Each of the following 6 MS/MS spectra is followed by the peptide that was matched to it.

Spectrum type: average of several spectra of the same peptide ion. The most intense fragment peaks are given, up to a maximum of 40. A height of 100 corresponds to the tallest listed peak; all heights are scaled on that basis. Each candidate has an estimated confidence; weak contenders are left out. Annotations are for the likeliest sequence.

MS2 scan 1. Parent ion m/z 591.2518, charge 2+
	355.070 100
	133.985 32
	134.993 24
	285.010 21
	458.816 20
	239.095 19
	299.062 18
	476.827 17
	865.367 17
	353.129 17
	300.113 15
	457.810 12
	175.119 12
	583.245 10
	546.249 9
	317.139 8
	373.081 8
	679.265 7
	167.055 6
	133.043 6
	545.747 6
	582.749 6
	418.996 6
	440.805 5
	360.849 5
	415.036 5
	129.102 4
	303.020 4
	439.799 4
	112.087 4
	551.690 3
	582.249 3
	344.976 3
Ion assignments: R-NH3 immonium = 112.087; a1 = 133.043; y1 = 175.119; b2-NH3 = 300.113; b2 = 317.139; b6^2+ = 353.129; parent-H2O^2+ = 582.249; parent-NH3^2+ = 582.749; y8 = 865.367
Proposed sequence: C[Carbamidomethyl]RADSDSSQR
Match probability: 0.90
PTMs: carbamidomethylation on C1
Backbone bonds with an ion: 3 of 9
Protein match: Rho guanine nucleotide exchange factor 2 (ARHGEF2, Q92974)
Protein positions: 715-724
Species: Homo sapiens

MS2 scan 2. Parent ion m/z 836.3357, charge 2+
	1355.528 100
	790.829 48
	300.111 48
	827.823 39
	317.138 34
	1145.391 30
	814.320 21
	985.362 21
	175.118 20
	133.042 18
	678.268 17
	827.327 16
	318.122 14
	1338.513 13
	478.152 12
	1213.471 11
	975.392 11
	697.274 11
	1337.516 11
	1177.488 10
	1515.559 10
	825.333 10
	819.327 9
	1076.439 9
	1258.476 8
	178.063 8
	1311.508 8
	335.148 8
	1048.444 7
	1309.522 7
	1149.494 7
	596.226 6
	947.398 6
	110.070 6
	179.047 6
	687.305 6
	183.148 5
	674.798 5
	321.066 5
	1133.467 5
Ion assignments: a1 = 133.042; y1 = 175.118; b2-NH3 = 300.111; b2 = 317.138; y2-NH3 = 318.122; int(C[Carbamidomethyl]C[Carbamidomethyl]) = 321.066; y2 = 335.148; y3-NH3 = 478.152; y4 = 596.226; y10^2+ = 678.268; b5 = 687.305; y5 = 697.274; y6 = 825.333; parent-H2O^2+ = 827.327; parent-NH3^2+ = 827.823; a7 = 947.398; b7 = 975.392; y7 = 985.362; a8 = 1048.444; b8 = 1076.439; y8 = 1145.391; a9 = 1149.494; b9 = 1177.488; y9 = 1258.476; a10 = 1309.522; b10 = 1337.516; y10-NH3 = 1338.513; y10 = 1355.528
Proposed sequence: C[Carbamidomethyl]RPLC[Carbamidomethyl]C[Carbamidomethyl]QTTC[Carbamidomethyl]C[Carbamidomethyl]R
Match probability: 0.99
PTMs: carbamidomethylation on C1, carbamidomethylation on C5, carbamidomethylation on C6, carbamidomethylation on C10 and carbamidomethylation on C11
Backbone bonds with an ion: 10 of 11
Protein match: Keratin-associated protein 4-1 (KRTAP4-1, Q9BYQ7)
Protein positions: 122-133
Species: Homo sapiens

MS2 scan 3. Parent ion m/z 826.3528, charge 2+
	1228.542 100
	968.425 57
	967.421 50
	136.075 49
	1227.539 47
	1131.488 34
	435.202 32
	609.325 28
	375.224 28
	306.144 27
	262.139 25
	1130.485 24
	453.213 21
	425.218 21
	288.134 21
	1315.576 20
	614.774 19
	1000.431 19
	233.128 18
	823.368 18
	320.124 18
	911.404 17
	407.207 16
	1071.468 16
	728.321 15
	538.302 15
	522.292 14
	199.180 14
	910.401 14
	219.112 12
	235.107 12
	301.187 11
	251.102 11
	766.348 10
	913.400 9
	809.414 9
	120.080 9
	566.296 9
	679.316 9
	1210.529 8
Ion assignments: Y immonium = 136.075; b3-H2O = 320.124; y6 = 679.316; y7 = 766.348; y8 = 823.368; y9 = 910.401; y10 = 967.421; y10 isotope = 968.425; y11 = 1130.485; y12 = 1227.539
Proposed sequence: SSYSPYGSGSGWSSSR
Match probability: 0.90
PTMs: none
Backbone bonds with an ion: 7 of 15
Protein match: Hornerin (HRNR, Q86YZ3)
Species: Homo sapiens

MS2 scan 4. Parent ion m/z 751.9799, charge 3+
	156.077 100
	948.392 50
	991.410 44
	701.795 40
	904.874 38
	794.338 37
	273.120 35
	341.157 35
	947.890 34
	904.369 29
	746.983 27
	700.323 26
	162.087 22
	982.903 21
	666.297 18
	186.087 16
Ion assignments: y1 = 156.077; int(GQ) = 186.087; b3 = 273.120; y3 = 341.157; y6 = 666.297; y14^2+ = 701.795; y16^2+ = 794.338; y18^2+ = 904.369; y18^2+ isotope = 904.874; y19^2+ = 947.890; b20-H2O^2+ = 948.392; y20-NH3^2+ = 982.903; y20^2+ = 991.410
Proposed sequence: SGQSSGYGQHGSSSGHSSTHGQH
Match probability: 0.90
PTMs: none
Backbone bonds with an ion: 8 of 22
Protein match: Hornerin (HRNR, Q86YZ3)
Species: Homo sapiens

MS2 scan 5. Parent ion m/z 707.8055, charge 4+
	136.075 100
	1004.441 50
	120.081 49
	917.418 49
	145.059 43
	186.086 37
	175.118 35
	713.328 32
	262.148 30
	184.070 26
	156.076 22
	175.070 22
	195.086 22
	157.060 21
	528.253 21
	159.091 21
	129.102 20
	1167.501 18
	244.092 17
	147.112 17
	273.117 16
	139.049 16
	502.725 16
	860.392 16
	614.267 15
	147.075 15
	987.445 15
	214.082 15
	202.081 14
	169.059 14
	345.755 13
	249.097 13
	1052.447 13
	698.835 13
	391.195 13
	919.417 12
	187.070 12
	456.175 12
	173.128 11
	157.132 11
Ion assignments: F immonium = 120.081; Y immonium = 136.075; b2 = 145.059; int(SS-CO) = 147.075; int(SS-H2O) = 157.060; int(SS) = 175.070; y1 = 175.118; b3-H2O = 184.070; int(GQ) = 186.086; int(HG) = 195.086; b3 = 202.081; y2 = 262.148; int(SGQ) = 273.117; y3 = 391.195; b6-H2O = 456.175; y9^2+ = 502.725; y4 = 528.253; y6 = 713.328; y7 = 860.392; y8 = 917.418; y9 = 1004.441; y10 = 1167.501
Proposed sequence: GSGSGQSSGFGQHGTGSGQYSGFGQHESR
Match probability: 0.90
PTMs: none
Backbone bonds with an ion: 11 of 28
Protein match: Filaggrin-2 (FLG2, Q5D862)
Protein positions: 888-916
Species: Homo sapiens

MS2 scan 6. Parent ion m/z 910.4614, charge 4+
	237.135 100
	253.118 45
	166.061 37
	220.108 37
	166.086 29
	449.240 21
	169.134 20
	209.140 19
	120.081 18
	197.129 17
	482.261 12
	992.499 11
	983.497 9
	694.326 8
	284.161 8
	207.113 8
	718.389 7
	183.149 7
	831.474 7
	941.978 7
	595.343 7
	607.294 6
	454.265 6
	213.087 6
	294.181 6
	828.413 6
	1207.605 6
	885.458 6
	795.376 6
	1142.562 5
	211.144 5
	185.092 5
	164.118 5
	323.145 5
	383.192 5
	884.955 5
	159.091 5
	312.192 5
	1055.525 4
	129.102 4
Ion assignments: F immonium = 120.081; W immonium = 159.091; y1 = 166.086; int(PV-CO) = 169.134; int(PL-CO) = 183.149; int(PD-CO) = 185.092; int(PV) = 197.129; a2 = 209.140; int(PL) = 211.144; int(PD) = 213.087; b2 = 237.135; y2 = 253.118; int(PVS) = 284.161; int(TPL-H2O) = 294.181; int(TPL) = 312.192; int(HGQ) = 323.145; int(PDLG) = 383.192; y4 = 449.240; int(PDLGV) = 482.261; int(PDLGVI) = 595.343; b7 = 718.389; b15^2+ = 828.413; b8 = 831.474; b16^2+ = 884.955; b16^2+ isotope = 885.458; b17^2+ = 941.978; b18-H2O^2+ = 983.497; b18^2+ = 992.499; y10 = 1055.525; y11 = 1142.562
Proposed sequence: VHPDLGVIWVDAHTDINTPLTTTSGNLHGQPVSF
Match probability: 0.90
PTMs: none
Backbone bonds with an ion: 12 of 33
Protein match: Arginase-1 (ARG1, P05089)
Protein positions: 114-147
Species: Homo sapiens

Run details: The sample was taken from Homo sapiens. Fragmentation by HCD.